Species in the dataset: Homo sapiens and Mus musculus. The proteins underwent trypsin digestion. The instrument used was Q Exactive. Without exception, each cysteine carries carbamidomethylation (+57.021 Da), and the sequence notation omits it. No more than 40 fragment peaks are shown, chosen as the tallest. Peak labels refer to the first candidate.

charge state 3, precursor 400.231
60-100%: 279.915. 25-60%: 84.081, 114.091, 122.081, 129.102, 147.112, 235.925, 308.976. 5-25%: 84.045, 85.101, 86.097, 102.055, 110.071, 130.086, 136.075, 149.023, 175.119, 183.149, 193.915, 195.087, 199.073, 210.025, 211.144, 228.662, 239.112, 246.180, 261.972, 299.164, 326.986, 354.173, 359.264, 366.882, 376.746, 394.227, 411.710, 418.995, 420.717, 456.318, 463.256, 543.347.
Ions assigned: 147.112 is y1 +K, 246.180 is y2 +V, 359.264 is y3 +I, 456.318 is y4 +P, 228.662 is y4(2+), 543.347 is y5 +S, 239.112 is b2 +TH, 420.717 is b8(2+), 129.102 is y1-H2O, 130.086 is y1-NH3, 411.710 is b8-H2O(2+), 394.227 is p-H2O(3+), 84.081 is immonium K-NH3, 86.097 is immonium L/I, 110.071 is immonium H
First choice: THKTSTSPIVK
Assignment confidence: firm, 99%
Not ruled out: -
Elemental formula: C52H91N15O17
Share of listed intensity explained: 43%
Bonds covered: 6 of 10
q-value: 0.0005
Measured neutral mass: 1197.671 Da
Termini: one end was not made by the enzyme
Stretches of unproven order: T1-H2, K3-T6